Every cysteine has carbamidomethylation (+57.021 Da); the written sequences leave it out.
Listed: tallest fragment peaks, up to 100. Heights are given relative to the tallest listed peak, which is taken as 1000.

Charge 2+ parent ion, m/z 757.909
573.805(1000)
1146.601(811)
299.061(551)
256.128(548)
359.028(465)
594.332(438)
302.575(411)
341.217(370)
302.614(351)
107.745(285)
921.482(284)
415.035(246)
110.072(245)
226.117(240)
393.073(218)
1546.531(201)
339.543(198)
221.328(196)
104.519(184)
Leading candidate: TGPLPQQQAPAAHAK (90%)
Modifications: none | Share of listed intensity explained: 49% | Backbone bonds with an ion: 4 of 14 | Source protein: Uncharacterized protein (ASPBRDRAFT_256920, A0A1L9V2R8) | Position in protein: 458-472 | Species: Aspergillus brasiliensis
Peaks accounted for:
1146.60 → y11
573.81 → y11(2+)
256.13 → b3 +TGP
594.33 → b6 +LPQ
921.48 → b9 +QQA
226.12 → internal PQ
110.07 → immonium H

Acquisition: Biological source: Aspergillus brasiliensis CBS 101740. Conditions of this sample: strain: CBS 101740; material: conidia; treatment: untreated control; dose: 0 J/cm2. The enzyme used for digestion was trypsin. Run on Q Exactive HF.